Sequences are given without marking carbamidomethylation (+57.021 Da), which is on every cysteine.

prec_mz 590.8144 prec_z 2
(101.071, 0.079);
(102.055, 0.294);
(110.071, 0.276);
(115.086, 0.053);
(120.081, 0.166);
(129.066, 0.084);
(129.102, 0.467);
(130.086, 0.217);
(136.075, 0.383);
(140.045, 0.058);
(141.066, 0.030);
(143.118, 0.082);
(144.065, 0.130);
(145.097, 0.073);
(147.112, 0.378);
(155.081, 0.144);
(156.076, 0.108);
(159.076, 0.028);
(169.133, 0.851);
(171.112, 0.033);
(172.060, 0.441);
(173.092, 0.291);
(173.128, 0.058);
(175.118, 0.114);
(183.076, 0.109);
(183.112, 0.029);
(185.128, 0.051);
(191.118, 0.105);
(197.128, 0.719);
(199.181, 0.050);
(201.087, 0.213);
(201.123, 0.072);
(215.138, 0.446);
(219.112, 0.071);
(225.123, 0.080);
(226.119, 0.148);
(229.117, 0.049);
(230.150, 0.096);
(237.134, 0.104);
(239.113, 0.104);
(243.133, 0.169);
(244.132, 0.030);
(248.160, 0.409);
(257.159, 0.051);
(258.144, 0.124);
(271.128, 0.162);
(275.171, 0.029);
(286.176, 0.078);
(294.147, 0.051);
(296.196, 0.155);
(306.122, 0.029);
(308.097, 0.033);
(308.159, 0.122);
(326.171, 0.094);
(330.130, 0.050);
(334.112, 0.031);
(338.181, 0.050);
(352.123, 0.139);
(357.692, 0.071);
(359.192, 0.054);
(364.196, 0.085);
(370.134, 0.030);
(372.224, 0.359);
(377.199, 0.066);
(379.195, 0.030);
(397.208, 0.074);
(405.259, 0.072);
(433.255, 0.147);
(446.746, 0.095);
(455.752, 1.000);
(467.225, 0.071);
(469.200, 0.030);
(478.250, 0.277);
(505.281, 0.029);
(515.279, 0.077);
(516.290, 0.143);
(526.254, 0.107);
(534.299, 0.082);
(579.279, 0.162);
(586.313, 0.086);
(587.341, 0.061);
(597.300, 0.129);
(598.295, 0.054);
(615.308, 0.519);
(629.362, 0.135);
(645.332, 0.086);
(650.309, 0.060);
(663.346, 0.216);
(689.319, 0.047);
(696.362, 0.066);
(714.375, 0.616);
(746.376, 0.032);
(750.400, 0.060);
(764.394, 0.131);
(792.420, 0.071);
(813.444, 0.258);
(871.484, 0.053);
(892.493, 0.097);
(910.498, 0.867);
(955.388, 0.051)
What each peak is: 102.055 is E immonium, 110.071 is H immonium, 129.102 is y1-H2O, 130.086 is y1-NH3, 144.065 is a1, 147.112 is y1, 169.133 is internal-VP-CO, 172.060 is b1, 197.128 is internal-VP, 230.150 is y2-H2O, 237.134 is internal-VH, 239.113 is internal-HT, 243.133 is a2, 248.160 is y2, 271.128 is b2, 296.196 is internal-VPV, 308.159 is y5++, 338.181 is internal-VHT, 357.692 is y6++, 359.192 is y3-H2O, 377.199 is y3, 433.255 is internal-PVVH, 446.746 is y8-H2O++, 455.752 is y8++, 467.225 is internal-VHTE, 469.200 is internal-HTET, 478.250 is y4, 505.281 is y9++, 534.299 is internal-PVVHT, 597.300 is y5-H2O, 615.308 is y5, 663.346 is internal-PVVHTE, 696.362 is y6-H2O, 714.375 is y6, 813.444 is y7, 892.493 is y8-H2O, 910.498 is y8
Rank 1: (+42.01)-EVPVVHTETK
Reliability: very high, 99%
Modifications: acetylation on the N-terminus; Molecular formula: C52H85N13O18; Theoretical neutral mass: 1179.6136 Da; Error: +0.6 ppm; Share of listed intensity explained: 62%; Bond coverage: 9 of 9; Protein match: Band 4.1-like protein 3 (EPB41L3, Q9Y2J2); Location: 974-983; Organism: Homo sapiens; Order not shown by the fragments: none

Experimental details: The biological source of the sample is Homo sapiens. Sample details: run type: fraction series; material: post-mortem brain tissue; clinical group: dementia; fraction: ERLIC fraction 07. For digestion, trypsin was used. For these spectra the fragmentation method was HCD.